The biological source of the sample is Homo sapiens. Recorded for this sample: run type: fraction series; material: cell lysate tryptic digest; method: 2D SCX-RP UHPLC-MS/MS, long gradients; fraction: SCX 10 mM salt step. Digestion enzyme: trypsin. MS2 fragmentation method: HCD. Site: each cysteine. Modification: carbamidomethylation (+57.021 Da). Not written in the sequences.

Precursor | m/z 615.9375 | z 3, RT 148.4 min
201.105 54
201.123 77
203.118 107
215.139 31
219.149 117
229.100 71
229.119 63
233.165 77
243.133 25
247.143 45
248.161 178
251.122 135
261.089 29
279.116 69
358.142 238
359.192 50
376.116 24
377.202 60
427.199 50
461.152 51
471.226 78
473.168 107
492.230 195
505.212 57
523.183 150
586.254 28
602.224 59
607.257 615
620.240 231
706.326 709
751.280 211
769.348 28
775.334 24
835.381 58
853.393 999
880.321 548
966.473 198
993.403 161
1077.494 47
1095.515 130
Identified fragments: 201.11 is int. PM-CO, 215.14 is int. EI-CO, 219.15 is int. FV-CO, 229.10 is int. PM, 243.13 is int. EI, 247.14 is int. FV, 248.16 is y2, 251.12 is a2, 261.09 is int. MQ(+0.98), 279.12 is b2, 358.14 is int. PME, 359.19 is y3-H2O, 376.12 is int. MQ(+0.98)D, 377.20 is y3, 427.20 is y7++, 461.15 is int. DDET, 471.23 is int. PMEI, 473.17 is int. MQ(+0.98)DP, 492.23 is y4, 523.18 is b4, 602.22 is b5-H2O, 607.26 is y5, 620.24 is b5, 706.33 is y6, 751.28 is b6, 775.33 is y13-H2O++, 835.38 is y7-H2O, 853.39 is y7, 880.32 is b7, 966.47 is y8, 993.40 is b8, 1095.52 is y9
Rank 1: FMQ(+0.98)DPMEIFVDDETK
Match probability: 99%
PTMs: deamidation on Q3
Intensity explained: 92%
Cleavages seen: 11 of 14
Protein's organism: Homo sapiens
Residues the ladder does not order: F1-M2, Q3-D4, T14-K15